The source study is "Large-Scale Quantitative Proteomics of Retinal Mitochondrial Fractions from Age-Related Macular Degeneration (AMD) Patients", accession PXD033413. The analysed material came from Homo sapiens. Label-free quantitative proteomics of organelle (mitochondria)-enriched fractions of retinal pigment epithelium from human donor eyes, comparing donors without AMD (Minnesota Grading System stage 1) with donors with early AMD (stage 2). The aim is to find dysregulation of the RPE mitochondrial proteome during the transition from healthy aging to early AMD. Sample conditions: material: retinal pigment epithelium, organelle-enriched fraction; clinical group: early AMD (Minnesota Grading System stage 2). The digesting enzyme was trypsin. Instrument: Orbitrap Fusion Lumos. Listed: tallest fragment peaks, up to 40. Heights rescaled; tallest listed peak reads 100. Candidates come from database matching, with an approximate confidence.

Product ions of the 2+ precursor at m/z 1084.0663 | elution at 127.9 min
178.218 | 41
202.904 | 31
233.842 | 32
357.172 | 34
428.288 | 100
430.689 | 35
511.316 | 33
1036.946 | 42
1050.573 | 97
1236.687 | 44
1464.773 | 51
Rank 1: SSVSTIQVEWPEPDLAPAIK (prob. 60%) / another sequence or form (prob. 40%)
Measured neutral mass: 2166.118 Da
Ions assigned:
428.29: y4
1050.57: y10
1236.69: y11 +W
1464.77: y13 +VE